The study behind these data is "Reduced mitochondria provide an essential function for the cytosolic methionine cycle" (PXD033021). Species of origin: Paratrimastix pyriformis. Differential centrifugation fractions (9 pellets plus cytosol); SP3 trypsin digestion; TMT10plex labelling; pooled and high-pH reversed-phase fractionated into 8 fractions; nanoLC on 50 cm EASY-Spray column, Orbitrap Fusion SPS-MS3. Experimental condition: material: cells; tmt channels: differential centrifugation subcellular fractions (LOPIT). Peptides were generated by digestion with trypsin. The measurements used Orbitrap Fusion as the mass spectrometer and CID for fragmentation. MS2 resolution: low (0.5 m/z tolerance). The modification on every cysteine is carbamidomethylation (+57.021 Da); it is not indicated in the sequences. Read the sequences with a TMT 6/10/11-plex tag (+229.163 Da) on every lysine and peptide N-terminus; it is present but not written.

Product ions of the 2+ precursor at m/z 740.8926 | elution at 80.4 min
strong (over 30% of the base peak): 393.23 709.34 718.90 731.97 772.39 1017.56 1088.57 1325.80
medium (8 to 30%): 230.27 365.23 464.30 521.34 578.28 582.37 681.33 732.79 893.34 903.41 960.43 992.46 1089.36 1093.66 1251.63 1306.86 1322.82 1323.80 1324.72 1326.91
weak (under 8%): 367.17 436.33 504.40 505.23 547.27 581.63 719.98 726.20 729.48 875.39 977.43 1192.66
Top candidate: YAGGMPSVTVNR (0.99)
Mods: only the fixed ones
Calculated mass: 1479.7707 Da
Mass error: -0.0 ppm
Explained intensity: 65%
Bonds covered: 9 of 11
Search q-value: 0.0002
Protein: E3 ubiquitin-protein ligase HERC2 (PAPYR_6903, A0ABQ8UH86)
Position in protein: 3778-3789
Taxon: Paratrimastix pyriformis
Neutral mass: 1479.771 Da
What each peak is:
  365.23 a1
  393.23 b1
  436.33 a2
  464.30 b2
  521.34 b3
  578.28 b4
  681.33 a5
  709.34 b5
  731.97 p-H2O++
  772.39 y7
  875.39 b7-H2O
  893.34 b7
  903.41 y8
  960.43 y9
  992.46 b8
  1017.56 y10
  1088.57 y11
  1093.66 b9
  1192.66 b10